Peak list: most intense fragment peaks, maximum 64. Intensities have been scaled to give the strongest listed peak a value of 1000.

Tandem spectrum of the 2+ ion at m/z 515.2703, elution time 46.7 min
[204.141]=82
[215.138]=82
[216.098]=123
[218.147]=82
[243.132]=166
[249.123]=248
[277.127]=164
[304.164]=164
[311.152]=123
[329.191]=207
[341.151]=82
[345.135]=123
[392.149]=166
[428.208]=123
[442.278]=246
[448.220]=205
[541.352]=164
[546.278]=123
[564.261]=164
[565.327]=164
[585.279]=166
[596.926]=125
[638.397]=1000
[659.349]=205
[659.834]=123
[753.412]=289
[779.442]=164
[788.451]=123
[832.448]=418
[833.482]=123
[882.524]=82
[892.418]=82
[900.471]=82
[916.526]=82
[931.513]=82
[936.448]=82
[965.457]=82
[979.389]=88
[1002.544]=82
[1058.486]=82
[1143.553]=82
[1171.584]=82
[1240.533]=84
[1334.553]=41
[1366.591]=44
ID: FEDPVLGPR
Estimated confidence: confident
Modified residues: none
Chemical formula: C47H72N12O14
Theoretical neutral mass: 1028.5291 Da
Error: -3.0 ppm
Share of listed intensity explained: 34%
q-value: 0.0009
Residues whose order the peaks leave open: F1-E2, G7-R9
What each peak is: a(2) (249.123) | y(3) (329.191) | b(3) (392.149) | y(4) (442.278) | y(5) (541.352) | y(6) (638.397) | y(7) (753.412)

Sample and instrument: Organism(s): Oncorhynchus mykiss. Protease for the digest: trypsin. Spectrometer: TripleTOF 5600.